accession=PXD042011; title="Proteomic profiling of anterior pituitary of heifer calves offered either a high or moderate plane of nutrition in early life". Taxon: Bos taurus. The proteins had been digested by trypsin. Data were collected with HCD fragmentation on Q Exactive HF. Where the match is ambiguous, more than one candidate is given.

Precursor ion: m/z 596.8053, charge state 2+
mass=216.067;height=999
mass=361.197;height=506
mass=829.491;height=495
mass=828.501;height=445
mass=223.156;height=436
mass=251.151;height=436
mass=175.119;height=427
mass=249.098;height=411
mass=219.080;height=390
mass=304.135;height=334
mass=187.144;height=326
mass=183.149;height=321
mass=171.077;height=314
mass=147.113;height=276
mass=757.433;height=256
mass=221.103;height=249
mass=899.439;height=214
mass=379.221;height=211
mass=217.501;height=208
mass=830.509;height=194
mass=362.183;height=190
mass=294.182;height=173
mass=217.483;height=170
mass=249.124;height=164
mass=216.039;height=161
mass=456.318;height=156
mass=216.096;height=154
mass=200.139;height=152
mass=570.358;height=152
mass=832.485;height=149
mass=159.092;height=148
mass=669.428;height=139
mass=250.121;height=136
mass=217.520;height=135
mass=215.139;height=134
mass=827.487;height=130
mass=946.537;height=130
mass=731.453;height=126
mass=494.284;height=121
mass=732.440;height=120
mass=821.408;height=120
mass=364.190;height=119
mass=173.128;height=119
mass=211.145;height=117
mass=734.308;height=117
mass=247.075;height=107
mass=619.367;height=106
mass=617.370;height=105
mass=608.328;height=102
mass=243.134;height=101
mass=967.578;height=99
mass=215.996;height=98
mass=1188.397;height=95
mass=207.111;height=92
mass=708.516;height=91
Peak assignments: y1 +K = 147.113, y4 +PVI = 456.318, y5 +N = 570.358, y6 +V = 669.428, y7 +Y = 832.485, y8 +N = 946.537, b2 +DM = 247.075, a2 = 219.080
Ranked matches:
1. DMNYVNPVIK (0.90)
Mods: none; Calculated mass: 1191.5958 Da; Matched intensity: 13%; Backbone bonds with an ion: 6 of 9; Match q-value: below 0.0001; From protein: Complement component 5 (C5, A0A0F6QMJ3); Species: Bos taurus; Observed mass: 1191.596 Da; Order not shown by the fragments: D1-M2, P7-I9